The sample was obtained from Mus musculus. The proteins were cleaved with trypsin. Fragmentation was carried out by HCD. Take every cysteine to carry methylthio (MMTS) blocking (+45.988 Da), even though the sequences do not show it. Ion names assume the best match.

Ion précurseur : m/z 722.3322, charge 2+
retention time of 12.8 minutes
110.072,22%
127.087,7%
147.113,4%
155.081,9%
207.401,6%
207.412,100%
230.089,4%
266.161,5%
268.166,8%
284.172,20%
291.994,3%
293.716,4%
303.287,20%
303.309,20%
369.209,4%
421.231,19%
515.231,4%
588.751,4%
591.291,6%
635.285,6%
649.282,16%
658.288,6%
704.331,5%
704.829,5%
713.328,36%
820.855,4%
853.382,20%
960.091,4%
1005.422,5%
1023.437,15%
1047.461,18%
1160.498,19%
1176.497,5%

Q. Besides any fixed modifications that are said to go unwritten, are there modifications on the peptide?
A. No.

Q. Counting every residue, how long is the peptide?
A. The peptide has 13 residues.

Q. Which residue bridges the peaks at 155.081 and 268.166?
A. Spacing 113.085 -> leucine or isoleucine (L/I), residue mass 113.084.

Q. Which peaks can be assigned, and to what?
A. imm(H) at 110.072, a2 at 127.087, y1 at 147.113, b2 at 155.081, y2-H2O at 266.161, b3 at 268.166, y2 at 284.172, y3 at 421.231, y9-H2O++ at 515.231, y10++ at 588.751, b6 at 591.291, b12++ at 649.282, p-H2O++ at 713.328, y7 at 853.382, b10-H2O at 1005.422, b10 at 1023.437, y9 at 1047.461, b11 at 1160.498, y10 at 1176.497

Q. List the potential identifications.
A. {"GPLEGHTESDHHK": "99%"}

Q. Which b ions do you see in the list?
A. b2, b3, b6, b10, b11 and b12.

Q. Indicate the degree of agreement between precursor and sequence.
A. The expected m/z is 722.3342, making the error -2.8 ppm.